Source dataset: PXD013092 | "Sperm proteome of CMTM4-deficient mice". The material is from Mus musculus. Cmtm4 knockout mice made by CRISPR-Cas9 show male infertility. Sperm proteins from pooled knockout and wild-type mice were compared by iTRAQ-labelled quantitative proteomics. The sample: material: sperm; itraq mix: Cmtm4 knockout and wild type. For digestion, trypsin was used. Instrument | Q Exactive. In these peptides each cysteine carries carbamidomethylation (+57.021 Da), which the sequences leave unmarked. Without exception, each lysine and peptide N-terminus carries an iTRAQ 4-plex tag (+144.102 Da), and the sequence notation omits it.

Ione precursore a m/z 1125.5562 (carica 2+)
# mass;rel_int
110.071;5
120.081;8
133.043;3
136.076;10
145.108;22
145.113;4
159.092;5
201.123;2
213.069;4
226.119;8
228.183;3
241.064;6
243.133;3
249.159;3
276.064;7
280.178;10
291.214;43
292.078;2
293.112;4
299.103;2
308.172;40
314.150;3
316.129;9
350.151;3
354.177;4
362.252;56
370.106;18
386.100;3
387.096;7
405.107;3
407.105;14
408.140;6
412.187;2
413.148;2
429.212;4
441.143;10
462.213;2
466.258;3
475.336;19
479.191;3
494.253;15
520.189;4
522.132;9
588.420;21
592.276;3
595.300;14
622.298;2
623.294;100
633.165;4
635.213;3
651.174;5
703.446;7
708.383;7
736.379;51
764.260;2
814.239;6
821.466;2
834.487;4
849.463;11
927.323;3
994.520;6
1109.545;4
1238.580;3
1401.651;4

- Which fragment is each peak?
  - y1, 291.214
- y2, 362.252
- y3, 475.336
- y4, 588.420
- y5, 703.446
- y6, 834.487
- y7, 994.520
- y8, 1109.545
- y9, 1238.580
- y10, 1401.651
- b1, 308.172
- b2, 494.253
- b3, 623.294
- b4, 736.379
- b5, 849.463
- a1, 280.178
- a2, 466.258
- a3, 595.300
- a4, 708.383
- a5, 821.466
- EL internal, 243.133
- DC internal, 276.064
- CM internal, 292.078
- YE internal, 293.112
- WE internal, 316.129
- EDC-H2O internal, 387.096
- EDC internal, 405.107
- DCM internal, 407.105
- YED internal, 408.140
- WEL internal, 429.212
- CMDL internal, 520.189
- DCMD internal, 522.132
- C(cam) immonium, 133.043
- Y immonium, 136.076
- W immonium, 159.092
- tag ion, 145.108

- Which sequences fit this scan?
    YWELIYEDCMDLIAK (confidence 99%)

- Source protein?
  Citrate synthase, mitochondrial (Cs, Q9CZU6), residues 194 to 208.

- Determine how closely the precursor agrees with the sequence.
  The m/z should be 1125.5569 in theory, so the error is -0.6 ppm.

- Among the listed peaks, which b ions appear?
  b1, b2, b3, b4 and b5.